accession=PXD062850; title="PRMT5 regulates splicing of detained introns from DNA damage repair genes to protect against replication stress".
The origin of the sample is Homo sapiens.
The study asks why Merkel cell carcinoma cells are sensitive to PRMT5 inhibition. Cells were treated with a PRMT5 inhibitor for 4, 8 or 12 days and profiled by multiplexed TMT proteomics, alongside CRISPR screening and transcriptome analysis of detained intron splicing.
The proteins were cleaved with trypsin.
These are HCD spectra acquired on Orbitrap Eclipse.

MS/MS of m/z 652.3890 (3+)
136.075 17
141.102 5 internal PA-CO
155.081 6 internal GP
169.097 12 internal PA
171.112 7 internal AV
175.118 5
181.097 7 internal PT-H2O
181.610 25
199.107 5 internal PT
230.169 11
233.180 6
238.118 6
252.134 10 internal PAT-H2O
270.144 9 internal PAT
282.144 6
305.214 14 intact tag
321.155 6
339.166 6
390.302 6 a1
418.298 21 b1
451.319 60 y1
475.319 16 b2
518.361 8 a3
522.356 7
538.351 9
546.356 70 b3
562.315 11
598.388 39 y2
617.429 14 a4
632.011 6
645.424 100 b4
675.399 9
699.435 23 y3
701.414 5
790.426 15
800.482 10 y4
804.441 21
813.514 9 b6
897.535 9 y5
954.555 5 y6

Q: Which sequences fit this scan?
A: (tmtpro)-LGAVPATSGPTTFK(tmtpro), 99%

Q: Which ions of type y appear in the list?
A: y1, y2, y3, y4, y5 and y6.

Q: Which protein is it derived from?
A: Zinc finger protein 512 (ZNF512, Q96ME7), residues 5 to 18.

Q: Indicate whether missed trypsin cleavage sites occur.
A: There are none.

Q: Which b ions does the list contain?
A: b1, b2, b3, b4 and b6.